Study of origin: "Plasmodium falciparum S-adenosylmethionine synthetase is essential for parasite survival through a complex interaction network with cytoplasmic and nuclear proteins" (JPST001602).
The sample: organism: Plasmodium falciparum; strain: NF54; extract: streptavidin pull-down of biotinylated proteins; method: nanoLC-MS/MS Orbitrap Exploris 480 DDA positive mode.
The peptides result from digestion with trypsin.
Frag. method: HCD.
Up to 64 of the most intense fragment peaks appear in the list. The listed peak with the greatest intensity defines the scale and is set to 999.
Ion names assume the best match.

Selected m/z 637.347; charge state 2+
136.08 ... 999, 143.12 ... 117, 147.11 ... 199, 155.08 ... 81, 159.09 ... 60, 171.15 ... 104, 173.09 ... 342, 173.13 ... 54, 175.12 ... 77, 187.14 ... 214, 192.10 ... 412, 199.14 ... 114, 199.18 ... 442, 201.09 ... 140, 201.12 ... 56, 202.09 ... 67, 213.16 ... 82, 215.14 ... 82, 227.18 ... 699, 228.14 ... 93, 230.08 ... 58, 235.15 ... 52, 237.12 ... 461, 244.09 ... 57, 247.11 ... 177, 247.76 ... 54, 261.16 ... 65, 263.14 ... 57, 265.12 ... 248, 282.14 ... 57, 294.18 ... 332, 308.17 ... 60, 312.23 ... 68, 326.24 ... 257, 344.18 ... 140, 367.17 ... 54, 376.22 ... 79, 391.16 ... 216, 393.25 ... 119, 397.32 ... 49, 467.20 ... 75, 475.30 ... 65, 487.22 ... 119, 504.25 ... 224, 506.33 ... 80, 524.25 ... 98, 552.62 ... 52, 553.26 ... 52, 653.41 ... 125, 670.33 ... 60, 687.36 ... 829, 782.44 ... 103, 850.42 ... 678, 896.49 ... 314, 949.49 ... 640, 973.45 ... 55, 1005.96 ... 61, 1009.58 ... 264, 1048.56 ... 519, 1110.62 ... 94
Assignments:
ion	m/z
Y immonium	136.08
y1	147.11
a2	237.12
b2-H2O	247.11
b2	265.12
y2	294.18
y3-NH3	376.22
int(NEF)	391.16
y3	393.25
int(INEF)	504.25
y4	506.33
y5	653.41
y6	782.44
y7	896.49
y8	1009.58
y9	1110.62
Interpretation: YTINEFLVFK 99%
Chemical formula: C63H92N12O16
Calculated monoisotopic mass: 1272.6754 Da
Matched intensity: 35%
Cleavages seen: 9 of 9
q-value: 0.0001
Neutral mass: 1272.679 Da
Another precursor seems to contribute: LLVVYPWTQR/2 at m/z 637.87, with y1 175.12, b2 227.18, b3 326.24, y5 687.36, y6 850.42, y7 949.49, y8 1048.56